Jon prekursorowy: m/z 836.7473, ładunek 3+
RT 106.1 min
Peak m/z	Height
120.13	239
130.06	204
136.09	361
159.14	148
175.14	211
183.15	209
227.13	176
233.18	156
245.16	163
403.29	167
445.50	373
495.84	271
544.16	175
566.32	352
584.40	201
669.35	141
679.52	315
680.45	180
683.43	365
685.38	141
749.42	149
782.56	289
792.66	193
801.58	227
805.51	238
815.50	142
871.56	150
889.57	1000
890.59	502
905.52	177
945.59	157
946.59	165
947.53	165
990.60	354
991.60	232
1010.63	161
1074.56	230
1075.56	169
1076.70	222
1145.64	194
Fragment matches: 120.13 Imm-F, 136.09 Imm-Y, 175.14 y1, 233.18 a2, 403.29 y3, 445.50 y7^2, 495.84 y8^2, 566.32 y4, 584.40 b5, 679.52 y5, 680.45 y5 M+1, 683.43 b6, 782.56 y13^2 or b7, 792.66 y6, 801.58 b14-H2O^2, 871.56 y7-H2O, 889.57 y7, 890.59 y7 M+1, 945.59 b8, 990.60 y8, 991.60 y8 M+1, 1074.56 b9, 1075.56 b9 M+1, 1145.64 b10
First choice: LFDAHVVYEAEN(deam)ETPLLYIDR
Posterior probability: 40%
Other possibilities: nothing close

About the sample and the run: Peptides were generated by digestion with trypsin. Run on Orbitrap Fusion, fragmented with HCD. Fragment tolerance: 0.5 m/z.